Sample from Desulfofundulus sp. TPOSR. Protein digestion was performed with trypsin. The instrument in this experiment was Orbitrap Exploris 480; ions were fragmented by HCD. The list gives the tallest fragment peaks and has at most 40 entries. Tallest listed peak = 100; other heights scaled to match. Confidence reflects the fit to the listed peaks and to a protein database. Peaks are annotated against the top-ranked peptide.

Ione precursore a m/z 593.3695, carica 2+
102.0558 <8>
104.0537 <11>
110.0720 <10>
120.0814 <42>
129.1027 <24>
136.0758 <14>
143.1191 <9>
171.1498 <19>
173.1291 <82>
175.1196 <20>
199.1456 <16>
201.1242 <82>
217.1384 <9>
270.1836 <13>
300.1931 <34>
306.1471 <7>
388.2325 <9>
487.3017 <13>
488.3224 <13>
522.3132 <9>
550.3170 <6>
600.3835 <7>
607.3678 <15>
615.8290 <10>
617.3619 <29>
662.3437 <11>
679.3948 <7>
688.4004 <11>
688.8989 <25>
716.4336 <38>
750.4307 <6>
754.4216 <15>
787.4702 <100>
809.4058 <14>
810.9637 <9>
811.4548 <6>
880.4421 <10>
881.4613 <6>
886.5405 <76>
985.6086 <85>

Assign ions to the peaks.
175.1196 -> y1+ | 488.3224 -> y4+ | 617.3619 -> y5+ | 716.4336 -> y6+ | 787.4702 -> y7+ | 886.5405 -> y8+ | 985.6086 -> y9+ | 201.1242 -> b2+ | 300.1931 -> b3+ | 173.1291 -> a2+ | 171.1498 -> int(VV-CO) | 199.1456 -> int(VV) | 270.1836 -> int(VVA) | 102.0558 -> immonium E

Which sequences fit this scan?
* TVVVAVETLVR (firm)

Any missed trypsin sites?
No.

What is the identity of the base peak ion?
It is y7+ at m/z 787.4702: the last 7 residues (AVETLVR), charge 1+.

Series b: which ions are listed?
b2 and b3.

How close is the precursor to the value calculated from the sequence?
The error is +9.8 ppm relative to the theoretical m/z of 593.3637.